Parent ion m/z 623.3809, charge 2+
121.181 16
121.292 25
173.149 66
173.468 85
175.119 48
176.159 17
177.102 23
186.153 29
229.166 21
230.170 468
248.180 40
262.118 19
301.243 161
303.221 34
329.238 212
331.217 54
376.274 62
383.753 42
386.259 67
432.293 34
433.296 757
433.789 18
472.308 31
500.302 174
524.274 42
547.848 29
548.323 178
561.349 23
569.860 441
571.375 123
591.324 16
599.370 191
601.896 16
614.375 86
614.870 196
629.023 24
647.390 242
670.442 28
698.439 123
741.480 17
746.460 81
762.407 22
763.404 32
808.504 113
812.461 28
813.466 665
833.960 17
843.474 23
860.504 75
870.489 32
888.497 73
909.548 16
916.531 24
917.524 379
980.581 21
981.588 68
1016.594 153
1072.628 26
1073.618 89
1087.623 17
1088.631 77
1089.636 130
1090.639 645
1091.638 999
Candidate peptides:
- (+229.16)-VGNVVDGK(+229.16)	99%
Theoretical neutral mass: 1244.7494 Da
Precursor error: -1.8 ppm
Matched intensity: 54%
Bonds covered: 7 of 7
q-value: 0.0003
Protein: Elongation factor 3 (CTHT_0030910, G0S468)
Fragment assignments:
mz,ion
230.170,tag ion
301.243,a1
329.238,b1
376.274,y1
386.259,b2
433.296,y2
472.308,a3
500.302,b3
548.323,y3
571.375,a4
599.370,b4
614.375,prec-H2O 2+
614.870,prec-NH3 2+
647.390,y4
670.442,a5
698.439,b5
746.460,y5
813.466,b6
843.474,y6-NH3
860.504,y6
870.489,b7
917.524,y7

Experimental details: This one is from Thermochaetoides thermophila. Sample conditions: strain: CGMCC 3.17990; material: mycelium; medium: CCM medium; time: 3 days growth; temperature: 30, 50 and 55 °C mixed in one TMT set; fraction: 4. The digest was prepared with trypsin. Instrument: Q Exactive Plus (fragmentation by HCD).